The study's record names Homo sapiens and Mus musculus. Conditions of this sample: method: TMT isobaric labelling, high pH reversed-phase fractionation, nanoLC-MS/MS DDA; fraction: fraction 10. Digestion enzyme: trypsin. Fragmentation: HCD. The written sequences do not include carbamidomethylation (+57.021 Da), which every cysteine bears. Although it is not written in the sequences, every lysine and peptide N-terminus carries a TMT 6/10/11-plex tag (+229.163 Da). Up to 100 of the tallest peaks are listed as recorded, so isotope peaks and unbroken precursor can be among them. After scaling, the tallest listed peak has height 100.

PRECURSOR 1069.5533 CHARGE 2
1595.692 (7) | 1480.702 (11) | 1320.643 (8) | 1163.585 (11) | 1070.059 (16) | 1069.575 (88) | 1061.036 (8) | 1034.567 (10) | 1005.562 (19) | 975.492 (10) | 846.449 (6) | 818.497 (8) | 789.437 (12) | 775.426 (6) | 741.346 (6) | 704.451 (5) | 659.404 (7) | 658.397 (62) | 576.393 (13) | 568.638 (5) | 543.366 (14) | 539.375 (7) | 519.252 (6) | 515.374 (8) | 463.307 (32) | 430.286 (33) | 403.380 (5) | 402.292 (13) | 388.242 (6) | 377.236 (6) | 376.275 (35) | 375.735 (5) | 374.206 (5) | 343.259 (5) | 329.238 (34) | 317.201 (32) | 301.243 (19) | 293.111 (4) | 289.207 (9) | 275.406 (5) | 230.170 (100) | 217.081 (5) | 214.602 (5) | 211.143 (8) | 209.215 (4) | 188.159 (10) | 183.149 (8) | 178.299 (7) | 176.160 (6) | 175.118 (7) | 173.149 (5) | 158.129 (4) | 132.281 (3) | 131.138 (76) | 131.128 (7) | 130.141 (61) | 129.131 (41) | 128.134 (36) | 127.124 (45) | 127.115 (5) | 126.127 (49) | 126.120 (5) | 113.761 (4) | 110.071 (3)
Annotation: 126.12 is tag reporter, 126.13 is tag reporter, 127.12 is tag reporter, 128.13 is tag reporter, 129.13 is tag reporter, 130.14 is tag reporter, 131.14 is tag reporter, 217.08 is internal ES, 230.17 is cleaved tag, 289.21 is a1, 317.20 is b1, 376.28 is y1, 402.29 is a2, 430.29 is b2, 463.31 is y2, 515.37 is a3, 543.37 is b3, 576.39 is y3, 658.40 is b4, 659.40 is b4 13C, 704.45 is y4, 789.44 is b5, 818.50 is y5, 846.45 is b6, 975.49 is b7, 1034.57 is y7, 1061.04 is precursor-NH3(2+), 1480.70 is y11
Suggested sequence: SIIDMGEESENQLSK (prob. 0.99)
Mods: only the fixed ones
Elemental formula: C84[13C]8H154N20[15N]2O33S
Calculated mass: 2137.0978 Da
Error: -2.7 ppm
Explained intensity: 68%
Peptide ends: one end was not made by the enzyme
Order taken from the database: S9-E10